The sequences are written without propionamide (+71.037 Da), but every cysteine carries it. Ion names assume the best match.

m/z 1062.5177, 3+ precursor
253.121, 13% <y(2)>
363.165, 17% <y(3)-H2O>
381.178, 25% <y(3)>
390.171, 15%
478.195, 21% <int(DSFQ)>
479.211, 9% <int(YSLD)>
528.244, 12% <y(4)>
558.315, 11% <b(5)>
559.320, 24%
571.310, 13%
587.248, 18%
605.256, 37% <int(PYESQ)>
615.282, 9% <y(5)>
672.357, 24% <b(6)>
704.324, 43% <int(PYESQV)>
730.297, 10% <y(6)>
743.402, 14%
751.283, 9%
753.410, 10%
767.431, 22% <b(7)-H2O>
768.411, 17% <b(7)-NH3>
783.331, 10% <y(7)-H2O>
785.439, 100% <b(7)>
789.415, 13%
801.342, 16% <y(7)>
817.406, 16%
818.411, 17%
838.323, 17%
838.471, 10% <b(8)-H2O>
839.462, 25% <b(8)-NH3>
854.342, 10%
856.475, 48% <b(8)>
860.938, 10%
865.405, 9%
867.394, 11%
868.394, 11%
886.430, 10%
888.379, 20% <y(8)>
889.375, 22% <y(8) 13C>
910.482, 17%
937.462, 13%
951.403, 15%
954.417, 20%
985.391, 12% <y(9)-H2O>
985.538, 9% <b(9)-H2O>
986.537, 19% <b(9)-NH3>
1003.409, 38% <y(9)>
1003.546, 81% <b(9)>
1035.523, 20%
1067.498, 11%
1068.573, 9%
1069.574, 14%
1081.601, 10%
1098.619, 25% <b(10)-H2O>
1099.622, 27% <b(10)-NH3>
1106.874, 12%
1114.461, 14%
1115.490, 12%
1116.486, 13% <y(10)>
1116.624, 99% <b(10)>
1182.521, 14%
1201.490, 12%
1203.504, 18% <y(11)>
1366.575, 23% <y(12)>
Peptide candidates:
#1 TLTEINIAFLPYESQVYSLDSADSFQSF (99%)
Modifications: none | Elemental formula: C146H213N31O49 | Error: +5.8 ppm | Intensity explained: 68% | Backbone bonds with an ion: 17 of 27 | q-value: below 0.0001 | Protein match: Syntaxin-binding protein 1 (STXBP1, P61764) | Location: 129-156 | Protein's organism: Homo sapiens

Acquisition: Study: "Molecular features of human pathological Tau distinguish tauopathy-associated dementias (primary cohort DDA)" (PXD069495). Origin (species): Homo sapiens. Sample conditions: material: cerebral cortex; clinical group: chronic traumatic encephalopathy; extract: sarkosyl-insoluble fraction. The proteins were cleaved with trypsin. Instrument of acquisition: timsTOF Pro.